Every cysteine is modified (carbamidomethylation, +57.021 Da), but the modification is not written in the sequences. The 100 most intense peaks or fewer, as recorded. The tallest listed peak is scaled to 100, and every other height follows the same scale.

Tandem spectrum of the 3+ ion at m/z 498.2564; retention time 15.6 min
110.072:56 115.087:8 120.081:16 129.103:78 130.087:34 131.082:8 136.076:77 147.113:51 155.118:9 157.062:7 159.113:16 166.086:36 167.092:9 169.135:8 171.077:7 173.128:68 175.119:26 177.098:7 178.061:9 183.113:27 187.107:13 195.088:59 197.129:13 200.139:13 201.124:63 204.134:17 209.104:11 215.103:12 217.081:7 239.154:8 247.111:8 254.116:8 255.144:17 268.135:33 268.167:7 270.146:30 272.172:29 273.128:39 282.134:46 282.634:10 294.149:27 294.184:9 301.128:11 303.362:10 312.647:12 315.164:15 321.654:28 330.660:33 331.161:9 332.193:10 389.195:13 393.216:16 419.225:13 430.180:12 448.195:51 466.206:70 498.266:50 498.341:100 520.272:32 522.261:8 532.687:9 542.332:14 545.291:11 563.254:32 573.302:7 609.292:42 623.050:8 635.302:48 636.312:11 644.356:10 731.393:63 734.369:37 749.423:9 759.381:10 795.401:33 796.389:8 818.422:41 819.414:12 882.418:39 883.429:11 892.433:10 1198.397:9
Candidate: GHPSSPPVVDTSQGK
Chance of being right: 99%
Could also be: none found
Elemental formula: C63H101N19O23
Monoisotopic mass: 1491.7318 Da
Precursor error: +10.4 ppm
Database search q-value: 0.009
Measured neutral mass: 1491.747 Da
Peptide ends: one end was not made by the enzyme
Order not fixed by the main ion series: G1-H2, P3-S5
Ions assigned: 147.113: y1 | 204.134: y2 | 332.193: y3 | 419.225: y4 | 520.272: y5 | 635.302: y6 | 734.369: y7 | 195.088: b2 | 466.206: b5 | 563.254: b6 | 282.134: b6^2 | 330.660: b7^2 | 759.381: b8 | 129.103: y1-H2O | 130.087: y1-NH3 | 187.107: y2-NH3 | 315.164: y3-NH3 | 448.195: b5-H2O | 273.128: b6-H2O^2 | 321.654: b7-H2O^2 | 294.184: internal-PPV | 110.072: imm. H | 282.634: b6^2 M+1 | 331.161: b7^2 M+1

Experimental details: The sample was obtained from Felis catus. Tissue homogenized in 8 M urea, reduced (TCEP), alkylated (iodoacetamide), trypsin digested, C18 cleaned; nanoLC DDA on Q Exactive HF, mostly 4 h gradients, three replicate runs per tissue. Conditions of this sample: material: brain tissue; health: healthy. Proteins were subjected to digestion with trypsin. Instrument = Q Exactive HF; fragmentation = HCD.